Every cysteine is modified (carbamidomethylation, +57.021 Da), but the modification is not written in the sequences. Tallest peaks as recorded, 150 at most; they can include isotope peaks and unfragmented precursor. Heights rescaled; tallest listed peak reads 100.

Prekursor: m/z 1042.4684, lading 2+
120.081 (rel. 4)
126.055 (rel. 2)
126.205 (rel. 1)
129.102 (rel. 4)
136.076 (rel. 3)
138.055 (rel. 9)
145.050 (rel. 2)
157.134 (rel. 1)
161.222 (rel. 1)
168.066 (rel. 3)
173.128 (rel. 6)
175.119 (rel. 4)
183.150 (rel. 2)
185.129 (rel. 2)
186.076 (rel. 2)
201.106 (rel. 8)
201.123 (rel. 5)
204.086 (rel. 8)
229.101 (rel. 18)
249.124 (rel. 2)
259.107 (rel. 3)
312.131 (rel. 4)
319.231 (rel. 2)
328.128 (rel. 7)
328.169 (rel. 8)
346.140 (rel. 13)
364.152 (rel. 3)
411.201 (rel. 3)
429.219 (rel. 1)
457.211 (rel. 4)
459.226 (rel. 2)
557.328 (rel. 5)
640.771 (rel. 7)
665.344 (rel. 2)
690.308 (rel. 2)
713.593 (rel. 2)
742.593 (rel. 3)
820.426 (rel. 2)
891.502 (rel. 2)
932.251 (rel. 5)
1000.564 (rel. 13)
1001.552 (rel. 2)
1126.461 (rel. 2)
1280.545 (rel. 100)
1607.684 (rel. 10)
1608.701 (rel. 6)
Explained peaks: y(1) +R (175.119) | y(9) (1126.461) | y(11) +PG (1280.545) | y(11)^2 (640.771) | y(12)^2 +V (690.308) | y(14) +PM (1607.684) | b(3) +EFS (364.152) | b(2)-18 (259.107) | b(3)-18 (346.140) | b(4)-18 (459.226) | a(2) (249.124) | internal SL-28 (173.128) | internal PM-28 (201.106) | internal SL (201.123) | internal PM (229.101) | internal PMV (328.169) | internal SLPM (429.219) | immonium F (120.081) | y(14) 13C (1608.701)
Leading candidate: EFSLPMVPGMTCGEEMLR
Posterior probability: 90%
Lower-ranked matches: -
PTMs: only the fixed ones; Precursor error: -1.2 ppm; Share of listed intensity explained: 67%; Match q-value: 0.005; Precursor neutral mass: 2082.922 Da; Stretches of unproven order: E1-S3, P5-M6, P8-G9, M10-L17

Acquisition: Sample species: Trypanosoma brucei. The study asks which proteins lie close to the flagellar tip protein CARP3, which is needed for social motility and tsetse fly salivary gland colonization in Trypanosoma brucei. Sample conditions: material: cells; time: bloodstream form. The digesting enzyme was trypsin. What were the spectra measured on? Q Exactive. The peak lists were processed by MaxQuant, which moves fragments of known charge to their 1+ m/z.